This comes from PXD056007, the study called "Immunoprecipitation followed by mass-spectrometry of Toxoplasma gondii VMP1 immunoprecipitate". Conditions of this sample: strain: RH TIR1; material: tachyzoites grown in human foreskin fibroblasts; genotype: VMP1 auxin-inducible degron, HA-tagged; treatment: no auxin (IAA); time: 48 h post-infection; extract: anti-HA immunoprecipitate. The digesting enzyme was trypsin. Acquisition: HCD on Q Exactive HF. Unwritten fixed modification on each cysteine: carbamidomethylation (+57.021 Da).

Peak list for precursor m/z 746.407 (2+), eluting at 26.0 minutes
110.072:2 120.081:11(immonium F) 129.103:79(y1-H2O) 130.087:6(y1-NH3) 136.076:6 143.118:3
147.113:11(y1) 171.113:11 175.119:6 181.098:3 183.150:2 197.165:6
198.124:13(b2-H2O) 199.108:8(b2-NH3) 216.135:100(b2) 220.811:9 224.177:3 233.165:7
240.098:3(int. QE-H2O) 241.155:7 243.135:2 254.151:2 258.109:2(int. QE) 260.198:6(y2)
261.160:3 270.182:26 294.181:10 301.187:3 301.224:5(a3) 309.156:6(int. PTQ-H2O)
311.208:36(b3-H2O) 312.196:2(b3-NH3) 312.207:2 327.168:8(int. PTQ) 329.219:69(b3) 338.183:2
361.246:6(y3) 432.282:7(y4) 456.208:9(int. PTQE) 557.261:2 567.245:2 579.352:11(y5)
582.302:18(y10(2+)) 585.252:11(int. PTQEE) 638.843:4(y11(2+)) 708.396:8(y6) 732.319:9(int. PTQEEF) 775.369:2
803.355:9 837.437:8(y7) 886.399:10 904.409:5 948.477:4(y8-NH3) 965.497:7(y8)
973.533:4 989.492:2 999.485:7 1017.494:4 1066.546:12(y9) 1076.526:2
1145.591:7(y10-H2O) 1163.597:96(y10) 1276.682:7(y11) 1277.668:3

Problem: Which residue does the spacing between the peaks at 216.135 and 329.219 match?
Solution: The spacing comes out at 113.084. That corresponds to leucine or isoleucine (L/I), residue mass 113.084.

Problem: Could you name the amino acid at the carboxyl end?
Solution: K, lysine.

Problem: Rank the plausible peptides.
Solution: SKIPTQEEFATLK
Probability: 99%
Runners-up: -

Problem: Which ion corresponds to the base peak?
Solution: It is b2 at m/z 216.135: the first 2 residues (SK), charge 1+.

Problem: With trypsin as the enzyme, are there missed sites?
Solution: The number of missed sites is 1: after K2.

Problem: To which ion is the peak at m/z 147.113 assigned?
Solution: Peak m/z 147.113 -> y1: the last residue (K), charge 1+.